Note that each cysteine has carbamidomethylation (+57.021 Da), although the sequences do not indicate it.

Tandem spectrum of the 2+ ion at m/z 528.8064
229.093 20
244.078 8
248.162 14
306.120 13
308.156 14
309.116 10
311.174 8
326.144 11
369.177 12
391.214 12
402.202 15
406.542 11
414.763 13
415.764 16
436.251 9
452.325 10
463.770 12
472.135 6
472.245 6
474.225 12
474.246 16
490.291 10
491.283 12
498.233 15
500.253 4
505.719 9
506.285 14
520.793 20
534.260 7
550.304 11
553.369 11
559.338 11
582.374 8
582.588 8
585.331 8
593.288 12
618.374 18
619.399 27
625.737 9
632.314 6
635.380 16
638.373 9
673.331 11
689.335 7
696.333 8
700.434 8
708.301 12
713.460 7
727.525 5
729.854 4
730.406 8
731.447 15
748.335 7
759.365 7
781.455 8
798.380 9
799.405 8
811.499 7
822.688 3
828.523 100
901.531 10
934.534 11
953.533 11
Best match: NNPLKLETK
Probability: 0.99
Mods: none | Elemental formula: C46H81N13O15 | Share of listed intensity explained: 31% | Cleavages seen: 5 of 8 | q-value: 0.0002 | Measured neutral mass: 1055.598 Da | Stretches of unproven order: L6-E7, T8-K9
Annotated peaks: b2 (229.09), y2 (248.16), b3-NH3 (309.12), b3 (326.14), y7++ (414.76), PLKL internal (452.33), y4 (490.29), b5-NH3 (550.30), y5 (618.37), y6-H2O (713.46), y7-NH3 (811.50), y7 (828.52)

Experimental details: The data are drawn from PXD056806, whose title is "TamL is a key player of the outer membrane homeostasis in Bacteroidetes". Taxon: Flavobacterium johnsoniae. Sample details: medium: CYE medium. Digest: trypsin. Instrument = timsTOF Pro.